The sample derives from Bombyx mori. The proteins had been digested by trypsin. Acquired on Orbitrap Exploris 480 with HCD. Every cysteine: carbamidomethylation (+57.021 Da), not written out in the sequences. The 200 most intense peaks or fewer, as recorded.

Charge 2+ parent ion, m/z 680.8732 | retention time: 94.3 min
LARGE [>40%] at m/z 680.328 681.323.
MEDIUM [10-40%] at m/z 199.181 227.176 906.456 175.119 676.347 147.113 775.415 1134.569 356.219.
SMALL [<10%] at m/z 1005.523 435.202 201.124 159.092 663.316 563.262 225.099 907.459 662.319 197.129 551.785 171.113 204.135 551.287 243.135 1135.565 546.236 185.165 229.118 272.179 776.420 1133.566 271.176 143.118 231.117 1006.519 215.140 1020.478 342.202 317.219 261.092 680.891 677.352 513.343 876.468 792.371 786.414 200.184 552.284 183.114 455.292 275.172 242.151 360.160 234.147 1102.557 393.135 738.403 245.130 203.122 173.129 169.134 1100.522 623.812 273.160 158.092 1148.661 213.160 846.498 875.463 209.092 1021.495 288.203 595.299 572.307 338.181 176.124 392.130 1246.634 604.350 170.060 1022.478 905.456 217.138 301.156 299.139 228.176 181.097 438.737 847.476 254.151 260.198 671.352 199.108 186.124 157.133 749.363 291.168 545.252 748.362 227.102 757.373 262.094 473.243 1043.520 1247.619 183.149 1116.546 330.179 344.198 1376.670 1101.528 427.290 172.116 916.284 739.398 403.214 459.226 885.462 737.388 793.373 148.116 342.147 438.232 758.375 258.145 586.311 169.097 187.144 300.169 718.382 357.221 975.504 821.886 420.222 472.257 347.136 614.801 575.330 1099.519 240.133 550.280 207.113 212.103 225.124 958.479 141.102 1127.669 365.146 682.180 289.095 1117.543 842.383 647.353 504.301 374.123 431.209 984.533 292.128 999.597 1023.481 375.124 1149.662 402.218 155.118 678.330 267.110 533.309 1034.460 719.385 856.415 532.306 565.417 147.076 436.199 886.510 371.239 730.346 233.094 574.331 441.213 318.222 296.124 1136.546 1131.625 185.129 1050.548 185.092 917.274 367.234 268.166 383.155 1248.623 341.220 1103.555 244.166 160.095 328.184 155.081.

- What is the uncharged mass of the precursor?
  It is 1359.732 Da, since (m/z − 1.00728) × 2 gives that value.

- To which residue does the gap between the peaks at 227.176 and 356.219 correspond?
  The spacing of 129.043 matches glutamate (E), whose residue mass is 129.043.

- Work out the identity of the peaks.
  [(147.113, "y1 +K"), (204.135, "y2 +G"), (275.172, "y3 +A"), (435.202, "y4 +C"), (563.262, "y5 +Q"), (676.347, "y6 +L"), (775.415, "y7 +V"), (906.456, "y8 +M"), (1005.523, "y9 +V"), (1134.569, "y10 +E"), (227.176, "b2 +LL"), (356.219, "b3 +E"), (455.292, "b4 +V"), (186.124, "y2-H2O"), (258.145, "y3-NH3"), (546.236, "y5-NH3"), (199.181, "a2"), (427.290, "a4"), (185.165, "VL-CO internal"), (201.124, "EV-CO internal"), (203.122, "VM-CO internal"), (213.160, "VL internal"), (215.140, "LE-CO internal"), (225.124, "LE-H2O internal"), (229.118, "EV internal"), (231.117, "VM internal"), (242.151, "LQ internal"), (243.135, "LE internal"), (289.095, "QC internal"), (341.220, "VLQ internal"), (342.147, "EVM-H2O internal"), (342.202, "LEV internal"), (360.160, "EVM internal"), (459.226, "EVMV internal"), (472.257, "MVLQ internal"), (473.243, "LEVM internal"), (148.116, "y1 M+1"), (200.184, "a2 M+1"), (357.221, "b3 M+1"), (677.352, "y6 M+1"), (776.420, "y7 M+1"), (907.459, "y8 M+1"), (1006.519, "y9 M+1"), (1135.565, "y10 M+1")]

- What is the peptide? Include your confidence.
  LLEVMVLQCAGK, 0.99